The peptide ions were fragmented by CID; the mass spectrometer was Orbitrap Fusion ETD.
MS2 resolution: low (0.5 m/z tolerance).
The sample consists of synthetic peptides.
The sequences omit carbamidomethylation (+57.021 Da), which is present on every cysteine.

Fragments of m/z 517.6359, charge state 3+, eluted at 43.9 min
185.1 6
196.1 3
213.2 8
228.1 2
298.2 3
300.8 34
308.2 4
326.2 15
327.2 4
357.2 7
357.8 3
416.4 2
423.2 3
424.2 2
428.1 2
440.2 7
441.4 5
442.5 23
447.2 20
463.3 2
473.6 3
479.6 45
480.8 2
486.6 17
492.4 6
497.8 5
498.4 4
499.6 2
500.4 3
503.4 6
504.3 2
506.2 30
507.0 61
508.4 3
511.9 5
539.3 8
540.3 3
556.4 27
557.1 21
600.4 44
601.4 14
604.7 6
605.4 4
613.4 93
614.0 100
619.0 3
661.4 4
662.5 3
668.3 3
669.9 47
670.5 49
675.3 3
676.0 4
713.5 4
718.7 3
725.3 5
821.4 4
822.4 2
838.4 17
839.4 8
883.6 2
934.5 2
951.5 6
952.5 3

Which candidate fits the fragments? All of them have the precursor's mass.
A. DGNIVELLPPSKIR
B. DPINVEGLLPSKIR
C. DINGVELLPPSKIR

B

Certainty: 99%
Peak identities:
- 416.4: y3
- 503.4: y4
- 600.4: y5
- 300.8: y5 2+
- 713.5: y6
- 357.2: y6 2+
- 883.6: y8
- 442.5: y8 2+
- 507.0: y9 2+
- 556.4: y10 2+
- 613.4: y11 2+
- 669.9: y12 2+
- 447.2: y12 3+
- 718.7: y13 2+
- 479.6: y13 3+
- 213.2: b2
- 326.2: b3
- 440.2: b4
- 539.3: b5
- 668.3: b6
- 725.3: b7
- 838.4: b8
- 951.5: b9
- 308.2: b3-H2O
- 423.2: b4-NH3
- 934.5: b9-NH3
- 185.1: a2
- 298.2: a3
- 504.3: y4 13C
- 540.3: b5 13C
- 601.4: y5 13C
- 839.4: b8 13C
- 952.5: b9 13C